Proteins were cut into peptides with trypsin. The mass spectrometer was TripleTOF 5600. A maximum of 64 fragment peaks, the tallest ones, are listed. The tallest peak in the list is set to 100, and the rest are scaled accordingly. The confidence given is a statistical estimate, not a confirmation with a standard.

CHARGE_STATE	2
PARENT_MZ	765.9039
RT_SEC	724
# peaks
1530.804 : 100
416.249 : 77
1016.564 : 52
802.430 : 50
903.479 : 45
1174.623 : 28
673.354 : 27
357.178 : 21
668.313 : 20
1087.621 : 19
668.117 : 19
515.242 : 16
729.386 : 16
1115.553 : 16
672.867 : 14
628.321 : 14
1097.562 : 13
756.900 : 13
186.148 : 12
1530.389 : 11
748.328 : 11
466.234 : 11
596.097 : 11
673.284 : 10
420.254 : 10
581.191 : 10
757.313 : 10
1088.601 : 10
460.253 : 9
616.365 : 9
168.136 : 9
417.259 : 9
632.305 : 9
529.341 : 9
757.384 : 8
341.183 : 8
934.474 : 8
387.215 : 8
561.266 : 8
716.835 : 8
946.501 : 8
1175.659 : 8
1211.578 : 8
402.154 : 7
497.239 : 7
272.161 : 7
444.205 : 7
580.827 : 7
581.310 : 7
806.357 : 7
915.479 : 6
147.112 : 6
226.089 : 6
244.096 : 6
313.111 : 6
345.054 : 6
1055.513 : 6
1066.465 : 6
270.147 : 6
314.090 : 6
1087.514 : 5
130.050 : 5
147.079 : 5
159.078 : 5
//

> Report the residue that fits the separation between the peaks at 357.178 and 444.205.
Peak-to-peak difference 87.027; matches serine (S), residue mass 87.032.

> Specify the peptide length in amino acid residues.
Number of residues: 15.

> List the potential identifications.
IDQSALTGESLPATK
Est. probability: 99%
Other candidates: none

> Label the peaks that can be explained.
147.112 y1, 159.078 int. SA, 272.161 int. SAL, 357.178 b3, 416.249 y4, 444.205 b4, 497.239 b5-H2O, 515.242 b5, 529.341 y5, 616.365 y6, 628.321 b6, 729.386 b7, 756.900 precursor-H2O²⁺, 757.384 precursor-NH3²⁺, 802.430 y8, 903.479 y9, 1016.564 y10, 1087.621 y11, 1097.562 b11-H2O, 1115.553 b11, 1174.623 y12, 1530.804 precursor

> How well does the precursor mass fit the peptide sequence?
The mass error is -0.3 ppm, as the calculated m/z is 765.9041.

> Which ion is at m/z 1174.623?
Peak at m/z 1174.623, assigned y12: the last 12 residues (SALTGESLPATK), charge 1+.

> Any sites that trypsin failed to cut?
No, none.